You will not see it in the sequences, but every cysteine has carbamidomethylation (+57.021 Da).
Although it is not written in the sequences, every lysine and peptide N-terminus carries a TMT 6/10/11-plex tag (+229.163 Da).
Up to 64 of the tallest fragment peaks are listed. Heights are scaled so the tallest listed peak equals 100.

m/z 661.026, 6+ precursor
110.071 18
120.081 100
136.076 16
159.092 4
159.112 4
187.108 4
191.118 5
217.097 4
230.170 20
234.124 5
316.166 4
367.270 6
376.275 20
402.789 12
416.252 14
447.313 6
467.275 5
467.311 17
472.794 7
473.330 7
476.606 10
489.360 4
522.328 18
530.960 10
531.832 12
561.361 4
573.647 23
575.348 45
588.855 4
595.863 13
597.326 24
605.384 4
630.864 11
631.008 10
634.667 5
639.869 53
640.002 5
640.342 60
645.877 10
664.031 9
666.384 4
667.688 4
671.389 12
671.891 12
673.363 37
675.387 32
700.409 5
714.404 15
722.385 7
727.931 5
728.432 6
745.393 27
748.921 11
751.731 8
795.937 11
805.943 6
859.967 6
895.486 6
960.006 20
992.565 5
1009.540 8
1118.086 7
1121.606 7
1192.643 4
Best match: FLEEAKNHYQAEVFSVNFAESEEAKK
Est. probability: 99%
Theoretical neutral mass: 3960.1081 Da
Matched intensity: 74%
Cleavages seen: 19 of 25
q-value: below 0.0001
Neutral mass: 3960.112 Da
Order not shown by the fragments: F1-K6, S15-V16
Explained peaks: 110.071 -> imm(H) | 120.081 -> imm(F) | 136.076 -> imm(Y) | 159.112 -> int(SV-CO) | 187.108 -> int(SV) | 230.170 -> whole tag | 367.270 -> y2²⁺ | 376.275 -> y1 | 402.789 -> y3²⁺ | 467.311 -> y4²⁺ | 476.606 -> b8³⁺ | 530.960 -> b9³⁺ | 531.832 -> y5²⁺ | 573.647 -> b10³⁺ | 575.348 -> y6²⁺ | 588.855 -> b6²⁺ | 597.326 -> b11³⁺ | 630.864 -> y7-H2O²⁺ | 639.869 -> y7²⁺ | 640.342 -> b12³⁺ | 645.877 -> b7²⁺ | 666.384 -> y8-H2O²⁺ | 673.363 -> b13³⁺ | 675.387 -> y8²⁺ | 714.404 -> b8²⁺ | 722.385 -> b14³⁺ | 748.921 -> y9²⁺ | 795.937 -> b9²⁺ | 805.943 -> y10²⁺ | 859.967 -> b10²⁺ | 895.486 -> b11²⁺ | 960.006 -> b12²⁺ | 1009.540 -> b13²⁺ | 1118.086 -> b15-NH3²⁺

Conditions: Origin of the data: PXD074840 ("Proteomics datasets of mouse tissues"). The sample originates from Mus musculus. Recorded for this sample: strain: C57BL/6N; sex: male and female mixed in TMT set. Proteolysis was carried out with trypsin. Spectra from Orbitrap Exploris 240, fragmentation method HCD.